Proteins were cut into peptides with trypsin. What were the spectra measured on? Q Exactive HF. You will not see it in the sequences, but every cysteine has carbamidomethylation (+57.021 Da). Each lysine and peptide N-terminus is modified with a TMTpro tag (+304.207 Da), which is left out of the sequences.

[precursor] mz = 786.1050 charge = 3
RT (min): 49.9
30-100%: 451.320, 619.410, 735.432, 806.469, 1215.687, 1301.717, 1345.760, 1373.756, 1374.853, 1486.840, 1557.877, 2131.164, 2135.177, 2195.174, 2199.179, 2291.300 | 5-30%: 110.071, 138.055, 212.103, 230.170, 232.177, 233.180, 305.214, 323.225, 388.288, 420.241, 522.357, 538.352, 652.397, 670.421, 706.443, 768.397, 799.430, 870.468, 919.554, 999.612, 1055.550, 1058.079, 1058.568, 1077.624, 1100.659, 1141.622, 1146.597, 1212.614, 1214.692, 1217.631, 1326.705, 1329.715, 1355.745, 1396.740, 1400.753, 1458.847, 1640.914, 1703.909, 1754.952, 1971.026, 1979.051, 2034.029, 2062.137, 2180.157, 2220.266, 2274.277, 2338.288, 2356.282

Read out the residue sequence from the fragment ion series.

Precursor (3+) at m/z 786.1050: neutral mass 2355.293 Da.

y series from the C-terminal end, starting value H2O + H+ (19.018):
y1 451.320: +432.302 = K(+304.21)
y2 538.352: +87.032 = S
y3 652.397: +114.045 = N
y4 799.430: +147.033 = M(+15.99)
y5 870.468: +71.038 = A
y? 1141.622: +271.154 = residues not identified by this step
Mass difference, last y ion to MH+: 1214.68 = residues not identified by this step

b series read N-terminus first; origin at a proton (1.007):
b1 420.241: +419.234 = D with the terminal +304.21
b3 999.612: +579.371 = maybe F + K(+304.21); order not shown
b4 1100.659: +101.047 = T
b5 1215.687: +115.028 = D
b7 1373.756: +158.069 = maybe A + S, or G + T; order not shown
b8 1486.840: +113.084 = L/I
b9 1557.877: +71.037 = A

Combined: D<579.371>TD<158.069>LAM(+15.99)NSK. These steps give only the mass of each gap. L stands for leucine or isoleucine, which have the same mass.

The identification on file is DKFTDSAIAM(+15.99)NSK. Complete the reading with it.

K(+304.21)F accounts for the 579.371 gap (calc. 579.371).
SA accounts for the 158.069 gap (calc. 158.069).
The peptide's calculated mass is 2355.293 Da.

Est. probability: 99%
Matched peaks: 305.214: intact tag, 420.241: b1, 451.320: y1, 538.352: y2, 652.397: y3, 735.432: y4-CH4SO, 799.430: y4, 806.469: y5-CH4SO, 870.468: y5, 919.554: y6-CH4SO, 999.612: b3, 1077.624: y8-CH4SO, 1100.659: b4, 1141.622: y8, 1215.687: b5, 1345.760: a7, 1355.745: b7-H2O, 1373.756: b7, 1458.847: a8, 1486.840: b8, 1557.877: b9, 1640.914: b10-CH4SO, 1754.952: b11-CH4SO